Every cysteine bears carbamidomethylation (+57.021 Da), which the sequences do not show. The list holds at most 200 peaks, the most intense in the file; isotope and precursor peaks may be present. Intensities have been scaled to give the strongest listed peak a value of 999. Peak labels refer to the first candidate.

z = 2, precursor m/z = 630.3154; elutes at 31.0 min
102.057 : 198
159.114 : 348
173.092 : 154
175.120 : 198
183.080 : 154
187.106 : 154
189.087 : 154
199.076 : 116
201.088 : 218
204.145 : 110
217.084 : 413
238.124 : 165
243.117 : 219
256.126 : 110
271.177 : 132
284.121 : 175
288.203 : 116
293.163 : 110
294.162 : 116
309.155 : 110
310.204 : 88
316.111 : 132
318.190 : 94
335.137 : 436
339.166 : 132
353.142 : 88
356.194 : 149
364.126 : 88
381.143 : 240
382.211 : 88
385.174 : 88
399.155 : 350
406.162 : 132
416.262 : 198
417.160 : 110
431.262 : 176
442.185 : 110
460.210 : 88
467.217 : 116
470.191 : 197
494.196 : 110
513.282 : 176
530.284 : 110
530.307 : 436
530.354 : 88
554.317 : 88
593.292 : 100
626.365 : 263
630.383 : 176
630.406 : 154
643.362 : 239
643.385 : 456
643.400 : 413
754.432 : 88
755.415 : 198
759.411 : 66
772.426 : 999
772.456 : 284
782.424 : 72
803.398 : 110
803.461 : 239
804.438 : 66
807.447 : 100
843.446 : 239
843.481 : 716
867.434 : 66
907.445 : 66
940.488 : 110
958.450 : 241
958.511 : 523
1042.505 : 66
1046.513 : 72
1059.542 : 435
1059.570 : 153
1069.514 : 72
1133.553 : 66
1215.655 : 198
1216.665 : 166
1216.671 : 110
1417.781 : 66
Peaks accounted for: {"175.120": "y1", "288.203": "y2", "416.262": "y3", "530.307": "y4", "643.385": "y5", "772.426": "y6", "843.481": "y7", "958.511": "y8", "1059.542": "y9", "530.284": "y9(2+)", "201.088": "b2", "417.160": "b4", "271.177": "y2-NH3", "513.282": "y4-NH3", "626.365": "y5-NH3", "754.432": "y6-H2O", "755.415": "y6-NH3", "940.488": "y8-H2O", "1042.505": "y9-NH3", "183.080": "b2-H2O", "284.121": "b3-H2O", "399.155": "b4-H2O", "470.191": "b5-H2O", "173.092": "a2", "189.087": "internal TD-CO", "217.084": "internal TD", "356.194": "internal LNQ"}
Possible identities: {"EATDAELNQLR": 0.99}
Precursor mass error: +0.7 ppm
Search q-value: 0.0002
Protein: Golgin subfamily A member 3 (Golga3, P55937)
Residues: 1014-1024

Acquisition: Species: Mus musculus. The study seeks interaction partners of the testis serine protease PRSS37. GFP immunoprecipitations from testis lysates of PRSS37-EGFP knock-in heterozygous mice (three) were compared with those from pAcr-EGFP transgenic mice (three), which served as negative controls for nonspecific binding to anti-GFP beads. The sample: material: testis; genotype: pAcr-EGFP transgenic; extract: anti-GFP immunoprecipitation. Protease used: trypsin. Note that the instrument was TripleTOF 5600.